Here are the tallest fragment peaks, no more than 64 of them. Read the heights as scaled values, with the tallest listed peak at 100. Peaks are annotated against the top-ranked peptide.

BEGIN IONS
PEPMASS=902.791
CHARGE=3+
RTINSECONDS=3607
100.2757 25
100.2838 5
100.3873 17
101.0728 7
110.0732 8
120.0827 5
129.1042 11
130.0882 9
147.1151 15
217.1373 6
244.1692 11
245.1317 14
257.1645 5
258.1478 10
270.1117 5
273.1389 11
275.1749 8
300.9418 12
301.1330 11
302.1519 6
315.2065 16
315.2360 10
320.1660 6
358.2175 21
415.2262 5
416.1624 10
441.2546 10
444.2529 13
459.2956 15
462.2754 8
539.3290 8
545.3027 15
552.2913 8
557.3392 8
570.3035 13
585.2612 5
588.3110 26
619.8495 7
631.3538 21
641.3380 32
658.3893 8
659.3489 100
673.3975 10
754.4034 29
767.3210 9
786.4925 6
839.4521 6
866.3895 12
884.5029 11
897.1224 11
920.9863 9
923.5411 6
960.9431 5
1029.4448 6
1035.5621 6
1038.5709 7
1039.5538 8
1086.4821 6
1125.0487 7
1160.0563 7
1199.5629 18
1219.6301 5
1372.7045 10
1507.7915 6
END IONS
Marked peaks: 147.1151 -> y1, 275.1749 -> y2, 459.2956 -> y4, 673.3975 -> y6, 923.5411 -> y8, 462.2754 -> y8(2+), 1038.5709 -> y9, 619.8495 -> y11(2+), 1507.7915 -> y14, 754.4034 -> y14(2+), 839.4521 -> y16(2+), 920.9863 -> y17(2+), 301.1330 -> b2, 416.1624 -> b3, 767.3210 -> b6, 866.3895 -> b7, 1029.4448 -> b8, 1086.4821 -> b9, 1199.5629 -> b10, 960.9431 -> b17(2+), 1160.0563 -> b21(2+), 129.1042 -> y1-H2O, 130.0882 -> y1-NH3, 257.1645 -> y2-H2O, 258.1478 -> y2-NH3, 273.1389 -> a2, 897.1224 -> p-NH3(3+), 270.1117 -> internal PGD, 320.1660 -> internal VYG, 585.2612 -> internal PGDSID, 101.0728 -> Q immonium, 110.0732 -> H immonium
Rank 1: NWDVDHVYGLPGDSIDHIVDALQK
Probability: 99%
Modifications: none | Formula: C121H180N32O39 | Backbone bonds with an ion: 16 of 23 | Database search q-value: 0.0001 | Precursor neutral mass: 2705.351 Da

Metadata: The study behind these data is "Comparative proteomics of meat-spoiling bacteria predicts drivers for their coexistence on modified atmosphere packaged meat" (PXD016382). The peptides come from proteins digested with trypsin. Acquisition details: instrument Q Exactive HF-X, fragmentation HCD.